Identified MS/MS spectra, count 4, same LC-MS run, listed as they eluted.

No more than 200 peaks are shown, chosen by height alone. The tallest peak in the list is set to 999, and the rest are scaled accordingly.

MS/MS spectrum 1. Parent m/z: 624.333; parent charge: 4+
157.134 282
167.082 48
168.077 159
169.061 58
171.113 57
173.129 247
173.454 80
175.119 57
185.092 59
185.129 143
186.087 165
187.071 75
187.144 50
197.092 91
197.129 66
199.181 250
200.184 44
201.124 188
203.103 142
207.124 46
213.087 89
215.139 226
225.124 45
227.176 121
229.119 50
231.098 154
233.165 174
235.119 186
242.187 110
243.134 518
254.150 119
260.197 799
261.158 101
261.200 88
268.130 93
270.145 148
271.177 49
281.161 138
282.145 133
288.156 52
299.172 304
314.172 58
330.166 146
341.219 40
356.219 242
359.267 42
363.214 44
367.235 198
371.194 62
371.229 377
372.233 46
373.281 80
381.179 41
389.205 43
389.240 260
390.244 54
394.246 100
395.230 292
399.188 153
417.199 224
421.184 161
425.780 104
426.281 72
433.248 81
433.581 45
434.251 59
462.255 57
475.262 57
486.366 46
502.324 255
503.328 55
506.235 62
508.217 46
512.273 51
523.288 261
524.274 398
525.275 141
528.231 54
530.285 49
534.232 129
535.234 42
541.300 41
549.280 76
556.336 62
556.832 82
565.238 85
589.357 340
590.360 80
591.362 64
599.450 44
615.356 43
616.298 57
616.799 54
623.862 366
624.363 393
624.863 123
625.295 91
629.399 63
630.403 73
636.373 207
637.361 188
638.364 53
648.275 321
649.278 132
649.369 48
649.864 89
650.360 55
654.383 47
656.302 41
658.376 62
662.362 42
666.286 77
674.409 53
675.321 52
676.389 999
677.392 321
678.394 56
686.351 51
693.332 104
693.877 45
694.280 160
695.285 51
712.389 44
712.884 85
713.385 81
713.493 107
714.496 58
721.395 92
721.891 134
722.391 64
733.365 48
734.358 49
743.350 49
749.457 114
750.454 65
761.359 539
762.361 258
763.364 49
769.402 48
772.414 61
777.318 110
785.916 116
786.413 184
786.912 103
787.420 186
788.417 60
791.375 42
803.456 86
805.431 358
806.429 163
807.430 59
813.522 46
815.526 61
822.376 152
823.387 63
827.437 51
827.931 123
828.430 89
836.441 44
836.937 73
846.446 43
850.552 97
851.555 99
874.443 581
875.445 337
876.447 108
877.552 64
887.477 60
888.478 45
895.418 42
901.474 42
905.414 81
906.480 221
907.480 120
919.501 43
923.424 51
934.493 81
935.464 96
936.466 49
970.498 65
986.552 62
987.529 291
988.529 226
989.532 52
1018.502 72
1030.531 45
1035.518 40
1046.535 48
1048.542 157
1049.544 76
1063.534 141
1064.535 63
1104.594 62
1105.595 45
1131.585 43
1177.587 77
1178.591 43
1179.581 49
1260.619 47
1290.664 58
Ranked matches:
#1 QGILELIKPHADSGETESSIELK (high)
Theoretical neutral mass: 2493.2962 Da
Protein: Outer membrane autotransporter barrel domain protein (HMPREF0397_1639, D5REK4)
Organism: Fusobacterium nucleatum
Peak identities: 676.389 y6; 260.197 y2; 243.134 int. LE; 524.274 b5-NH3; 371.229 y3-H2O; 805.431 y7; 589.357 y5; 677.392 y6 isotope; 299.172 b3; 395.230 b4-NH3; 523.288 b5-H2O; 389.240 y3; 502.324 y4; 199.181 int. IL-CO; 173.129 int. SI-CO; 356.219 int. ILE; 215.139 int. LE-CO; 417.199 int. ESSI; 906.480 y8; 636.373 b6-H2O; 201.124 int. SI; 637.361 b6-NH3; 235.119 int. PH; 787.420 y7-H2O; 786.413 b15-NH3^2; 186.087 b2; 806.429 y7 isotope; 421.184 int. PHAD; 168.077 b2-H2O; 231.098 int. ET; 270.145 int. SSI-H2O; 330.166 int. SIE; 203.103 int. ET-CO; 525.275 b5-NH3 isotope; 281.161 b3-H2O; 721.891 b14-NH3^2; 282.145 b3-NH3; 227.176 int. IL; 907.480 y8 isotope; 785.916 b15-H2O^2; 749.457 b7-H2O; 242.187 y2-H2O; 786.912 b15-NH3^2 isotope; 394.246 b4-H2O; 721.395 b14-H2O^2; 649.864 b12-NH3^2; 213.087 int. ET-H2O; 261.200 y2 isotope; 565.238 int. PHADSG; 556.832 b10-NH3^2; 590.360 y5 isotope; 187.071 int. AD; 836.937 b16-NH3^2; 1018.502 y9-NH3; 750.454 b7-H2O isotope; 722.391 b14-NH3^2 isotope; 877.552 b8-H2O; 591.362 y5 2nd isotope; 658.376 b12^2; 556.336 b10-H2O^2; 788.417 y7-H2O isotope; 434.251 int. KPHA; 807.430 y7 2nd isotope; 169.061 b2-NH3; 171.113 int. GI; 678.394 y6 2nd isotope; 650.360 b12-NH3^2 isotope; 503.328 y4 isotope; 390.244 y3 isotope; 638.364 b6-NH3 isotope; 288.156 int. SSI; 271.177 a3; 530.285 b15^3; 1179.581 y11; 649.369 b12-H2O^2; 654.383 b6; 372.233 y3-H2O isotope; 207.124 int. PH-CO; 508.217 int. PHADS; 225.124 int. LE-H2O; 363.214 int. KPH; 200.184 int. IL-CO isotope; 836.441 b16-H2O^2; 791.375 y15-H2O^2; 541.300 b5; 1035.518 y9

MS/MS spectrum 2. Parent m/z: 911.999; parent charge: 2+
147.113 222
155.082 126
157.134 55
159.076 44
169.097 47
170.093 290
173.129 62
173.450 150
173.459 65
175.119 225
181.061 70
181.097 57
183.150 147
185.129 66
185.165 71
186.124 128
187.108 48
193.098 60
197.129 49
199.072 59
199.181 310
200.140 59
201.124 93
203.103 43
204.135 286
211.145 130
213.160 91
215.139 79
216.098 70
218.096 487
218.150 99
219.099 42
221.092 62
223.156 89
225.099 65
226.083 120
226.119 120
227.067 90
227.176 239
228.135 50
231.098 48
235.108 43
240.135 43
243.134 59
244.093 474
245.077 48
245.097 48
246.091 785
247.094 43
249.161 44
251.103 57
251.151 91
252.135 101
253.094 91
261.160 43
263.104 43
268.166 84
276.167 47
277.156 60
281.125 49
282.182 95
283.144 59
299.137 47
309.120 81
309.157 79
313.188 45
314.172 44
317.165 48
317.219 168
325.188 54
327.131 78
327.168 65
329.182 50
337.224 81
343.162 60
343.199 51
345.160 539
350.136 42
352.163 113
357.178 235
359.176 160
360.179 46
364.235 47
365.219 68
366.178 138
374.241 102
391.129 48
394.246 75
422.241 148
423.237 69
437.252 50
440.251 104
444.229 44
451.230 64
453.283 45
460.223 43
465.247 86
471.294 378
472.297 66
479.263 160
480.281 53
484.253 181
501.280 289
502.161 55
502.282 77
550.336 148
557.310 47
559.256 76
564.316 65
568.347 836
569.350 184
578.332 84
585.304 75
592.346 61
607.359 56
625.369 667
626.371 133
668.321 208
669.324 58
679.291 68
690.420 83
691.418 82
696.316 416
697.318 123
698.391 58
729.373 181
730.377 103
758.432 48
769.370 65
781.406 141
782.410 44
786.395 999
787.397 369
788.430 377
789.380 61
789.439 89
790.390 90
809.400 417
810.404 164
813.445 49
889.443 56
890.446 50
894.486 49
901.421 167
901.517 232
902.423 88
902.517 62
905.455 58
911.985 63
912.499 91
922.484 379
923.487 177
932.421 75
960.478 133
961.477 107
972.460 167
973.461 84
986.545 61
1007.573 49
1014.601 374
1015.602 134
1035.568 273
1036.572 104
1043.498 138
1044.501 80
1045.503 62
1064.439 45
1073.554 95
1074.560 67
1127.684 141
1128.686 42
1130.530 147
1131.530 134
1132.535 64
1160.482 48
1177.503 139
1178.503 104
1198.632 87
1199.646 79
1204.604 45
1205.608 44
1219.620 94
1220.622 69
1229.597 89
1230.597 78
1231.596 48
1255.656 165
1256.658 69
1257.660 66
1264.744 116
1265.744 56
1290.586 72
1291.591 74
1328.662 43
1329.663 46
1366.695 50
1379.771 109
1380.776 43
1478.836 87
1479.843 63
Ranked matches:
#1 NMVVDHILLYGPPGLGK (very high)
Theoretical neutral mass: 1821.9811 Da
Protein: Holliday junction branch migration complex subunit RuvB (ruvB, Q8RE97)
Organism: Fusobacterium nucleatum
Peak identities: 568.347 y6; 246.091 b2; 625.369 y7; 345.160 b3; 218.096 a2; 809.400 b7; 696.316 b6; 922.484 b8; 471.294 y5; 788.430 y8; 1014.601 y10; 199.181 int. IL-CO; 204.135 y2; 1035.568 b9; 227.176 int. IL; 901.517 y9; 147.113 y1; 668.321 a6; 569.350 y6 isotope; 923.487 b8 isotope; 317.219 y3; 1255.656 b11; 810.404 b7 isotope; 479.263 int. DHIL; 422.241 int. PPGLG; 781.406 a7; 1127.684 y11; 366.178 int. DHI; 1015.602 y10 isotope; 626.371 y7 isotope; 186.124 y2-H2O; 155.082 int. GP; 697.318 b6 isotope; 1264.744 y12; 352.163 int. VDH; 1379.771 y13; 1036.572 b9 isotope; 374.241 y4; 252.135 int. GPP; 253.094 int. DH; 251.151 int. HI; 789.439 y8 isotope; 223.156 int. HI-CO; 1478.836 y14; 1198.632 b10; 465.247 int. VDHI; 268.166 int. PGL; 309.157 int. GPPG; 559.256 b5; 1256.658 b11 isotope; 679.291 b6-NH3; 365.219 int. PPGL; 1257.660 b11 2nd isotope; 472.297 y5 isotope; 225.099 int. DH-CO; 451.230 int. VVDH; 1479.843 y14 isotope; 902.517 y9 isotope; 221.092 int. YG; 193.098 int. YG-CO; 277.156 int. LY; 905.455 b8-NH3; 669.324 a6 isotope; 1265.744 y12 isotope; 325.188 int. PGLG; 228.135 int. GLG; 1007.573 a9; 894.486 a8; 317.165 a3; 187.108 y2-NH3; 364.235 int. HIL; 444.229 b4; 249.161 int. LY-CO; 314.172 int. VVD; 782.410 a7 isotope; 1380.776 y13 isotope; 247.094 b2 isotope; 219.099 a2 isotope; 1128.686 y11 isotope

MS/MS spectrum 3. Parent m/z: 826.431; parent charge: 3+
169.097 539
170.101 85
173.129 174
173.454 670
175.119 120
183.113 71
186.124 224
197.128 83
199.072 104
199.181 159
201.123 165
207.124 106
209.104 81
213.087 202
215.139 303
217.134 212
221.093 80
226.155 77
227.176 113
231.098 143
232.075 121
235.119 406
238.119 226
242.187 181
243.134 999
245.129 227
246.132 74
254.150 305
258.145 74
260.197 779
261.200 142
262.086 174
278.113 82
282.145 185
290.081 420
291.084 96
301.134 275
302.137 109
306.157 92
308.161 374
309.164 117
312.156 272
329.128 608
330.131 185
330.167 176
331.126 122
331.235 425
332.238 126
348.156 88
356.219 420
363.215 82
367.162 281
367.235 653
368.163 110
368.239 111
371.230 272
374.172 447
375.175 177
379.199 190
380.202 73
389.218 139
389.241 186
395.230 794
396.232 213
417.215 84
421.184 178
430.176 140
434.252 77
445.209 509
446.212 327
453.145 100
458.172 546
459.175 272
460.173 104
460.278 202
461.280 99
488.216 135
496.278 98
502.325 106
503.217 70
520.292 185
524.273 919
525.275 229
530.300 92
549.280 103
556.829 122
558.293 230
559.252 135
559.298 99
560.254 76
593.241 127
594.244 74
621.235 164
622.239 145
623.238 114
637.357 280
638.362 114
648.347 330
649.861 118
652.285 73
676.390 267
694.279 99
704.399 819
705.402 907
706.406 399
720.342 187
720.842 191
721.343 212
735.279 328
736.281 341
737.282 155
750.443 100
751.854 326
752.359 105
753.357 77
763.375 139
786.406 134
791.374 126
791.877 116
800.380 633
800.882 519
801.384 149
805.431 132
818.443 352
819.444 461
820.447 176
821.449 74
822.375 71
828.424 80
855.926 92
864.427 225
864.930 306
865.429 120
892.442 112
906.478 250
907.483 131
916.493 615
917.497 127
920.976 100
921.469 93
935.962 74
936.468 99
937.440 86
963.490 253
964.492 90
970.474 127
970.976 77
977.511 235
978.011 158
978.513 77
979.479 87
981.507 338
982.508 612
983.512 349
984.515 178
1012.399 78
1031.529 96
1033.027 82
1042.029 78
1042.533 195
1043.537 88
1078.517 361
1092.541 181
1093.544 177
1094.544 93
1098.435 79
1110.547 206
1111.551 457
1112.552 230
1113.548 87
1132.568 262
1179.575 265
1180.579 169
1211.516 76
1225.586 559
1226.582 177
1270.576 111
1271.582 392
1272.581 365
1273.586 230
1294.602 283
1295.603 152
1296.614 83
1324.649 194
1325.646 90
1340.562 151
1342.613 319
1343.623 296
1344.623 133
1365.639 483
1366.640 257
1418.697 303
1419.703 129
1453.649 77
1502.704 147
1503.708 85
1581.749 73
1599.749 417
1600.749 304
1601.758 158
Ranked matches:
#1 [Gln->pyro-Glu]-QGILELIKPHADSGETESSIELK (very high)
Theoretical neutral mass: 2476.2697 Da
Protein: Outer membrane autotransporter barrel domain protein (HMPREF0397_1639, D5REK4)
Organism: Fusobacterium nucleatum
Peak identities: 524.273 b5; 395.230 b4; 260.197 y2; 367.235 a4; 800.380 y15^2; 800.882 y15^2 isotope; 1365.639 y13; 356.219 int. ILE; 1599.749 y15; 751.854 y14^2; 864.930 y16^2 isotope; 254.150 a3; 1600.749 y15 isotope; 1294.602 y12; 637.357 b6; 312.156 int. SIE-H2O; 371.230 y3-H2O; 676.390 y6; 1179.575 y11; 1366.640 y13 isotope; 906.478 y8; 977.511 y18^2; 525.275 b5 isotope; 864.427 y16^2; 396.232 b4 isotope; 389.241 y3; 282.145 b3; 242.187 y2-H2O; 1092.541 y10; 421.184 int. PHAD; 1093.544 y10 isotope; 330.167 int. SIE; 1180.579 y11 isotope; 1601.758 y15 2nd isotope; 978.011 y18^2 isotope; 1295.603 y12 isotope; 801.384 y15^2 2nd isotope; 1502.704 y14; 261.200 y2 isotope; 786.406 b15^2; 805.431 y7; 907.483 y8 isotope; 791.374 y15-H2O^2; 556.829 b10^2; 331.126 int. ADSG; 865.429 y16^2 2nd isotope; 649.861 b12^2; 791.877 y15-H2O^2 isotope; 638.362 b6 isotope; 892.442 b17-H2O^2; 368.239 a4 isotope; 502.325 y4; 752.359 y14^2 isotope; 750.443 b7; 920.976 y17^2; 936.468 b18-H2O^2 isotope; 496.278 a5; 1094.544 y10 2nd isotope; 306.157 int. PHA; 979.479 b19-H2O^2; 1503.708 y14 isotope; 1296.614 y12 2nd isotope; 363.215 int. KPH; 1033.027 y19-H2O^2; 828.424 b16-NH3^2; 1042.029 y19^2; 978.513 y18^2 2nd isotope; 434.252 int. KPHA; 935.962 b18-H2O^2; 1581.749 y15-H2O

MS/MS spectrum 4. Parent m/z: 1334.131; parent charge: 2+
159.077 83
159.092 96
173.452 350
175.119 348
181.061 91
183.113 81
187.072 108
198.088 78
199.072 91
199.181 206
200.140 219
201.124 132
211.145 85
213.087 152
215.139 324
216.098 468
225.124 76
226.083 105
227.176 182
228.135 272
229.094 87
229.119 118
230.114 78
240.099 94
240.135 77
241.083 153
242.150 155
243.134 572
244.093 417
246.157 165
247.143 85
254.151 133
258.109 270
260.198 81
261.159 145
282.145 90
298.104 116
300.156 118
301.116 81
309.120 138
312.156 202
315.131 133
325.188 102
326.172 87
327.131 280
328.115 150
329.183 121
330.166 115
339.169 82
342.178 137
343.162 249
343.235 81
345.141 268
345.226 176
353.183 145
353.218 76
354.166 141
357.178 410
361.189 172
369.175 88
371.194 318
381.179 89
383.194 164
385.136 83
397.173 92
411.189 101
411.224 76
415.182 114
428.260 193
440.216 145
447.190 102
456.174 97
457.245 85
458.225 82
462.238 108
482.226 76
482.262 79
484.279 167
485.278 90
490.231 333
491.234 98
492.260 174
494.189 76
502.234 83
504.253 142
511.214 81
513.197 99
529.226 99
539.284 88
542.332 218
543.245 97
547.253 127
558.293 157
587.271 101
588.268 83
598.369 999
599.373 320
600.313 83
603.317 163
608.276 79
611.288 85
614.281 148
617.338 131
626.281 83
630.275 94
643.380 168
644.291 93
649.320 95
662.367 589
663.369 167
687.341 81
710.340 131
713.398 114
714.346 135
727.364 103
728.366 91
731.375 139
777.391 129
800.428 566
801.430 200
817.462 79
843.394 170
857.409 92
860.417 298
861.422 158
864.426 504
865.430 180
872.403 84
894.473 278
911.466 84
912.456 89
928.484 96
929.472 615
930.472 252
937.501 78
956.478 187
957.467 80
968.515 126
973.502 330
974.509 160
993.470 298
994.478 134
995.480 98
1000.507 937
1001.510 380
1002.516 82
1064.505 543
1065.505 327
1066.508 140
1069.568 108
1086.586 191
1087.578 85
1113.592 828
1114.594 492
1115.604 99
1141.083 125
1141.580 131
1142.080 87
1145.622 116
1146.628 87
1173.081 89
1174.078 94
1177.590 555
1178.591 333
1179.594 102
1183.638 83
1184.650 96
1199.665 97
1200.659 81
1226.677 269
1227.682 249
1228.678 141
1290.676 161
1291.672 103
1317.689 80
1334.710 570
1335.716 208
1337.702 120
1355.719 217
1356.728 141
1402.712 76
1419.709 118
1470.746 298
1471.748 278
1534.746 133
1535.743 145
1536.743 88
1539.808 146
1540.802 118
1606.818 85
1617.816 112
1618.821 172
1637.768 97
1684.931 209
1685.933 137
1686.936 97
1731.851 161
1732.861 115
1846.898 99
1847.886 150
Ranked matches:
#1 IESQEGLDNFDEILAESDGIM[Oxidation]VAR (very high)
Theoretical neutral mass: 2666.2381 Da
Protein: Pyruvate kinase (pyk, D5RFQ4)
Organism: Fusobacterium nucleatum
Peak identities: 598.369 y6-CH4SO; 1000.507 y10-CH4SO; 1113.592 y11-CH4SO; 929.472 y9-CH4SO; 662.367 y6; 243.134 b2; 800.428 y8-CH4SO; 1177.590 y11; 1064.505 y10; 864.426 y8; 1114.594 y11-CH4SO isotope; 1001.510 y10-CH4SO isotope; 175.119 y1; 490.231 int. LDNF; 1178.591 y11 isotope; 1065.505 y10 isotope; 215.139 a2; 599.373 y6-CH4SO isotope; 993.470 y9; 1470.746 y14-CH4SO; 327.131 int. ESQ-H2O; 1471.748 y14-CH4SO isotope; 1226.677 y12-CH4SO; 345.141 int. ESQ; 930.472 y9-CH4SO isotope; 343.162 int. LDN; 1227.682 y12-CH4SO isotope; 1355.719 y13-CH4SO; 312.156 b3-H2O; 801.430 y8-CH4SO isotope; 428.260 y4-CH4SO; 865.430 y8 isotope; 345.226 y3; 492.260 y4; 1618.821 y15-CH4SO isotope; 663.369 y6 isotope; 246.157 y2; 1731.851 y16-CH4SO; 1290.676 y12; 1535.743 y14 isotope; 440.216 b4-H2O; 1228.678 y12-CH4SO 2nd isotope; 1356.728 y13-CH4SO isotope; 1066.508 y10 2nd isotope; 994.478 y9 isotope; 315.131 int. QEG; 1534.746 y14; 777.391 y7; 1419.709 y13; 300.156 int. EGL; 330.166 b3; 1732.861 y16-CH4SO isotope; 415.182 int. EGLD; 713.398 y7-CH4SO; 1617.816 y15-CH4SO; 1291.672 y12 isotope; 1179.594 y11 2nd isotope; 587.271 b5; 1115.604 y11-CH4SO 2nd isotope; 995.480 y9 2nd isotope; 491.234 int. LDNF isotope; 644.291 b6; 282.145 int. EGL-H2O; 1536.743 y14 2nd isotope; 872.403 b8; 626.281 b6-H2O; 458.225 b4; 1002.516 y10-CH4SO 2nd isotope; 225.124 b2-H2O

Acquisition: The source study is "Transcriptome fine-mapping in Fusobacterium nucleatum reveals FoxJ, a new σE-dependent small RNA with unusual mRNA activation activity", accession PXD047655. Sampled organism(s): Fusobacterium nucleatum subsp. nucleatum ATCC 23726. The sample: strain: ATCC 23726; material: cells; genome: NZ_CP028109.1. Proteolytic enzyme: trypsin. Run on Orbitrap Fusion, fragmented with HCD.